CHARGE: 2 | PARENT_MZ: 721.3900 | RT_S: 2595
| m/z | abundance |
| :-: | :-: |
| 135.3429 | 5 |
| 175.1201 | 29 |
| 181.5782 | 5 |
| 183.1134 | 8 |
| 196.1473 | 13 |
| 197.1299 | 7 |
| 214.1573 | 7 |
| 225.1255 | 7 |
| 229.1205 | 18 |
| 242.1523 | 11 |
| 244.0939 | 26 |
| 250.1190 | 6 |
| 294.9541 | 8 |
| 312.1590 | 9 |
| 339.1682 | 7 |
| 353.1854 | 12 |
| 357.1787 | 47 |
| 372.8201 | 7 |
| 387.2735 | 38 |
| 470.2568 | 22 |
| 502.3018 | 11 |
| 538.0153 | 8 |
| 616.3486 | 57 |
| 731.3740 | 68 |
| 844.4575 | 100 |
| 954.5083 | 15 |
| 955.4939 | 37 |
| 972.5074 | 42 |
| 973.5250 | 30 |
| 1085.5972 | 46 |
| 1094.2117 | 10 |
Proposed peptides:
1) LDQLQLDNDVLR [99%]
Modifications: none | Error: +5.7 ppm | Explained intensity: 78% | Bond coverage: 9 of 11 | From protein: Upstream stimulatory factor 1 (USF1, P22415) | Location: 268-279 | Protein's organism: Homo sapiens | Precursor neutral mass: 1440.765 Da | Order not shown by the fragments: L1-D2, V10-L11
Peak assignments: 175.1201: y1 | 214.1573: int QL-CO | 229.1205: b2 | 242.1523: int QL | 244.0939: int DQ | 339.1682: b3-H2O | 357.1787: b3 | 387.2735: y3 | 502.3018: y4 | 616.3486: y5 | 731.3740: y6 | 844.4575: y7 | 954.5083: y8-H2O | 955.4939: y8-NH3 | 972.5074: y8 | 1085.5972: y9

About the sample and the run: Sample source (organism): Homo sapiens. The fragments were produced by HCD.